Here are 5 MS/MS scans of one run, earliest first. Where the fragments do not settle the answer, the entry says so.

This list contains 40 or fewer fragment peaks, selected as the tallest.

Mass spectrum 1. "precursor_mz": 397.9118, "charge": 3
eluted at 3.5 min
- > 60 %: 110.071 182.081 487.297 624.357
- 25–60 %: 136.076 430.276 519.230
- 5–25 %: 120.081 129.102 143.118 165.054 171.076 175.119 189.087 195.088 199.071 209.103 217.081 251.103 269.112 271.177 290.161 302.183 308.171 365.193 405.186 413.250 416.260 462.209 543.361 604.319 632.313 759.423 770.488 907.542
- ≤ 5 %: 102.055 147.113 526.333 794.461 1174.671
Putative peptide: QPPVGIAVALAR (toss-up, 55%)
Measured neutral mass: 1190.714 Da
Peaks accounted for:
ion	m/z
y1	175.119
y4-17	413.250
y4	430.276
y8	770.488

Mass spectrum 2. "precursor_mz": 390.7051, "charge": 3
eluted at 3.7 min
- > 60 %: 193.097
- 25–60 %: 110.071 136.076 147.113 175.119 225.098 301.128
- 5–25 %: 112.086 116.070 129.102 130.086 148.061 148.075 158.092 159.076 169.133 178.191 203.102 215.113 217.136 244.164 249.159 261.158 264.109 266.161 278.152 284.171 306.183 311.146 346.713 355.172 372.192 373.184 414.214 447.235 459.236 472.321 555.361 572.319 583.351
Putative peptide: no confident match
Measured neutral mass: 1169.093 Da

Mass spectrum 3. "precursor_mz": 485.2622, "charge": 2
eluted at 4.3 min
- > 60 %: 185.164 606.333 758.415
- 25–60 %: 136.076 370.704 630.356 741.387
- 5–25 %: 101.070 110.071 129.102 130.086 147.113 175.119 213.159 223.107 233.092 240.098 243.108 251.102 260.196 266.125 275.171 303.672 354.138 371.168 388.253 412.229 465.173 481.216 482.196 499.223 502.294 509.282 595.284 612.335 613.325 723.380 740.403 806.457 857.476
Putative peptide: unknown
Measured neutral mass: 968.510 Da

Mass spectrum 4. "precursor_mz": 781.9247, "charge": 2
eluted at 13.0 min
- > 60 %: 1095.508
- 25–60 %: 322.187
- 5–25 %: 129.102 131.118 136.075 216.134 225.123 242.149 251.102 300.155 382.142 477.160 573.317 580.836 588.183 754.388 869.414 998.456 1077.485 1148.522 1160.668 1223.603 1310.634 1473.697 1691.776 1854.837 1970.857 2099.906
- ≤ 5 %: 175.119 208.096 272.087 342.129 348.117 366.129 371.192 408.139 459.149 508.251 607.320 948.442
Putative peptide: none found
Measured neutral mass: 1561.835 Da

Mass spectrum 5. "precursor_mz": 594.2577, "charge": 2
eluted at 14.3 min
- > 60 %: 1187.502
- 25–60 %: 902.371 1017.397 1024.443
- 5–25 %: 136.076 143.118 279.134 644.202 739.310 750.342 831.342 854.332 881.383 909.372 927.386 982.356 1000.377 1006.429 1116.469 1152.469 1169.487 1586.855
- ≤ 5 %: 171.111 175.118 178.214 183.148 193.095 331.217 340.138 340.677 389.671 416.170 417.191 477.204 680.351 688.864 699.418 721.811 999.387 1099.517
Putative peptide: unknown
Measured neutral mass: 1186.501 Da

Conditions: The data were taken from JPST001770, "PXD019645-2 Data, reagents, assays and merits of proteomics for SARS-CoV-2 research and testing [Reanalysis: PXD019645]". The sample was digested using trypsin. Data were collected on Orbitrap Fusion Lumos.